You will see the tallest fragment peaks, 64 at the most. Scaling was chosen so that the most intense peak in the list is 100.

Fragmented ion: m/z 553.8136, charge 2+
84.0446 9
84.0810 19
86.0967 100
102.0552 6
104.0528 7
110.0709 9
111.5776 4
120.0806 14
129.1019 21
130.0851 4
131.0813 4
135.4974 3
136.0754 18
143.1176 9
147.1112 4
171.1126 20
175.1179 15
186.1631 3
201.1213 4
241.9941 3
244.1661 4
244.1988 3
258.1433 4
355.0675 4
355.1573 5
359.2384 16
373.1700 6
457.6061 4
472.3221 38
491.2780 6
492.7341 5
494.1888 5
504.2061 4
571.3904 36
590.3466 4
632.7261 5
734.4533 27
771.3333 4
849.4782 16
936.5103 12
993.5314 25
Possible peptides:
#1 LGSDYVIALR	very strong, 99%
PTMs: none
Molecular formula: C50H83N13O15
Theoretical neutral mass: 1105.6132 Da
Bond coverage: 8 of 9
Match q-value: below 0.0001
Protein match: Teichoic acid biosynthesis protein F (BATR1942_15750, A0ABN3ZDI9)
Stretches of unproven order: A8-L9
Fragment matches:
  86.0967 Imm-L/I
  136.0754 Imm-Y
  143.1176 a(2)
  171.1126 b(2)
  175.1179 y(1)
  258.1433 b(3)
  355.1573 b(4)-H2O
  359.2384 y(3)
  373.1700 b(4)
  472.3221 y(4)
  571.3904 y(5)
  734.4533 y(6)
  849.4782 y(7)
  936.5103 y(8)
  993.5314 y(9)

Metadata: The biological material was derived from Bacillus atrophaeus ATCC 9372. The sample: strain: ATCC 9372; material: spores; extract: SDS-PAGE single band, trypsin digest. Digest: trypsin. Recorded on Q Exactive HF.